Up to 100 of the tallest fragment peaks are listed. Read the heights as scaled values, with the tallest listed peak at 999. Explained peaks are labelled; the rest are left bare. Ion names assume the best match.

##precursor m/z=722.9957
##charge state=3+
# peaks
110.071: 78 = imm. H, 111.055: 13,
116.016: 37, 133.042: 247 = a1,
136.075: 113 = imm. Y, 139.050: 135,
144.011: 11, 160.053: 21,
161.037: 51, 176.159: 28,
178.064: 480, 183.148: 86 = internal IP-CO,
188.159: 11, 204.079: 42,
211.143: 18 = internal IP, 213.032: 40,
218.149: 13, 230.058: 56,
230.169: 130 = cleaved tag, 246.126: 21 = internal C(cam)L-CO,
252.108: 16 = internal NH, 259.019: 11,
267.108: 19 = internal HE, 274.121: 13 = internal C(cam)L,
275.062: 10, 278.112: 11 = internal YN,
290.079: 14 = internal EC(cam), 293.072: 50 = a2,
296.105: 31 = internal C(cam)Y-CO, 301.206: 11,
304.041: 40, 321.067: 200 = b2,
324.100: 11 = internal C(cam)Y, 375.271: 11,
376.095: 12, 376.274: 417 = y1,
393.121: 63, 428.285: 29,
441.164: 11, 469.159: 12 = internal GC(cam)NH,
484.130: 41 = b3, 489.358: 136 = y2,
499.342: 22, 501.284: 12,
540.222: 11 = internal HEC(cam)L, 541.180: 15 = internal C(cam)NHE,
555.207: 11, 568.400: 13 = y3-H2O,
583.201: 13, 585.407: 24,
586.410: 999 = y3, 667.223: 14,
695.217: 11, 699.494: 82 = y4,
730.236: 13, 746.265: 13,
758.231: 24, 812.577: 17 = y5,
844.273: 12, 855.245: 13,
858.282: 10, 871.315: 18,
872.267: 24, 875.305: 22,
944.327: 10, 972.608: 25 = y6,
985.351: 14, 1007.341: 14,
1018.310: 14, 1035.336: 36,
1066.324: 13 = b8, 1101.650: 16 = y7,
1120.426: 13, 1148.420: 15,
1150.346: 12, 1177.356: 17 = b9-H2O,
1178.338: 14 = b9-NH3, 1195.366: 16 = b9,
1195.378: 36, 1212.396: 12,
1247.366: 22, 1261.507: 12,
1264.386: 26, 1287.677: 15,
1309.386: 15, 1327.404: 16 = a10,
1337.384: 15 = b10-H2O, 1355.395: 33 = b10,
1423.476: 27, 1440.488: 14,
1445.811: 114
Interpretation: C(cam)C(cam)YNGC(cam)NHEC(cam)LIPIK(tmt) - 0.99
Mass error: -1.3 ppm; Intensity explained: 62%; Observed mass: 2165.965 Da

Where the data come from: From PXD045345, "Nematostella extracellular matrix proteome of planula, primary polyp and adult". Sample species: Nematostella vectensis. The proteins had been digested by trypsin. What were the spectra measured on? Q Exactive.